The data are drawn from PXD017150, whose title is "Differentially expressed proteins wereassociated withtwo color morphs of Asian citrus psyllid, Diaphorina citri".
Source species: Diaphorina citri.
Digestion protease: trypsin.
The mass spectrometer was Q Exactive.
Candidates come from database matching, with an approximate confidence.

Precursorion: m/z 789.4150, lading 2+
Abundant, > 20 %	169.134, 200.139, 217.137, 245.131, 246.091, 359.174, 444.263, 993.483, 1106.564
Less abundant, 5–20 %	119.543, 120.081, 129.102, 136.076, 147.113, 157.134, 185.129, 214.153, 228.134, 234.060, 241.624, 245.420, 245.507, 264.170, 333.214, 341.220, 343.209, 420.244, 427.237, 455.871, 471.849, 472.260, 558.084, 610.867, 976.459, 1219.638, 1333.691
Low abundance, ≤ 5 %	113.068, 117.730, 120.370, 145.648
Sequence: IMNILSQQETSSVK
Match probability: 99%
Other possibilities: none in contention
PTMs: none
Error: +1.5 ppm
Explained intensity: 75%
Cleavages seen: 7 of 13
Protein's organism: Diaphorina citri
Observed mass: 1576.815 Da
Annotated peaks: 147.113 [y1 +K], 333.214 [y3 +SV], 420.244 [y4 +S], 993.483 [y9], 1106.564 [y10 +L], 1219.638 [y11 +I], 1333.691 [y12 +N], 245.131 [b2 +IM], 359.174 [b3 +N], 472.260 [b4 +I], 129.102 [y1-H2O], 976.459 [y9-NH3], 217.137 [a2], 444.263 [a4], 200.139 [NI-CO internal], 228.134 [NI internal], 246.091 [MN internal], 341.220 [NIL internal]